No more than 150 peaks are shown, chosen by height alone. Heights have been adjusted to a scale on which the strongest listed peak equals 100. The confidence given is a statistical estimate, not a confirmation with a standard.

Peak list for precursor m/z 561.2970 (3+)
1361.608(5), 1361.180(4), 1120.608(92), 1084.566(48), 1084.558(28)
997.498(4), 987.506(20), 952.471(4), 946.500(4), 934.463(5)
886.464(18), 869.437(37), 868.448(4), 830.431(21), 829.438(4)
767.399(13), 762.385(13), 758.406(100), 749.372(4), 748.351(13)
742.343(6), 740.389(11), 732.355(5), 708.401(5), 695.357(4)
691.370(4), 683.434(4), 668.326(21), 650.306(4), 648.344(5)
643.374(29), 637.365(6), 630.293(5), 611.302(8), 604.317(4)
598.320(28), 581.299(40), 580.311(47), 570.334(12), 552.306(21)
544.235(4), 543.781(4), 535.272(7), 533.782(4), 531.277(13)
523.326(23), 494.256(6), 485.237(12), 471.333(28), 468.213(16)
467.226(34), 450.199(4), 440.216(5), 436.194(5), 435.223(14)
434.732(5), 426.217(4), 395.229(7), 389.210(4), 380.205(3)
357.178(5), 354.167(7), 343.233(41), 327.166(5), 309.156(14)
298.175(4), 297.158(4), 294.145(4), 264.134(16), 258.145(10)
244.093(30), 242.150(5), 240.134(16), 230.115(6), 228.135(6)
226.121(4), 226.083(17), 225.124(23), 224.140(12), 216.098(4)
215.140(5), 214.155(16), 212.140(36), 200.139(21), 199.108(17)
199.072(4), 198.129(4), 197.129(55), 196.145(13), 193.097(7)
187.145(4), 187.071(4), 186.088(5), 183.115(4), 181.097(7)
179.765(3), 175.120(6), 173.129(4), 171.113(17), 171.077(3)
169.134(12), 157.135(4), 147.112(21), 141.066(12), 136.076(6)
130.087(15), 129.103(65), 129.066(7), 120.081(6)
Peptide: QLENLPTQN[Deamidated]GDKPVK
Assignment confidence: confident
Modifications: deamidation on N9
Formula: C72H120N20O26
Cleavages seen: 10 of 14
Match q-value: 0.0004
Neutral mass: 1680.869 Da
Peak assignments: y1 = 147.11; y3 = 343.23; y4 = 471.33; y6 = 643.37; y7 = 758.41; y8 = 886.46; y9 = 987.51; y9 2+ = 494.26; y10 = 1084.57; b2 = 242.15; b4 = 485.24; b5 = 598.32; y1-H2O = 129.10; y1-NH3 = 130.09; y7-H2O = 740.39; y8-H2O = 868.45; y8-NH3 = 869.44; y8-H2O 2+ = 434.73; y8-NH3 2+ = 435.22; y10-H2O 2+ = 533.78; b2-H2O = 224.14; b2-NH3 = 225.12; b3-NH3 = 354.17; b4-H2O = 467.23; b4-NH3 = 468.21; b5-H2O = 580.31; b5-NH3 = 581.30; a2 = 214.16; internal PV-CO = 169.13; internal PT-CO = 171.11; internal PT-H2O = 181.10; internal PV = 197.13; internal PT = 199.11; internal NL-CO = 200.14; internal EN-CO = 216.10; internal EN-H2O = 226.08; internal NL = 228.14; internal TQ = 230.12; internal EN = 244.09; internal PTQ-H2O = 309.16; internal PTQ = 327.17; internal LEN = 357.18

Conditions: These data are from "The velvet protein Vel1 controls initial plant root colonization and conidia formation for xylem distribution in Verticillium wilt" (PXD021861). The sample originates from Verticillium dahliae JR2. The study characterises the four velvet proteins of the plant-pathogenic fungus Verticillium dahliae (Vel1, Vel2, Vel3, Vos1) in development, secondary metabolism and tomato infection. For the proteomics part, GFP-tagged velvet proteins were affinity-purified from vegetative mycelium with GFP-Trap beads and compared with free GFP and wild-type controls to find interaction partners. Experimental condition: strain: JR2; material: mycelium; medium: potato dextrose medium; time: 72 h growth; extract: GFP-Trap affinity pull-down. Cleaved with trypsin. For these measurements the instrument was Q Exactive HF. Processing: isotope clusters collapsed and converted to charge 1; other peaks left as measured.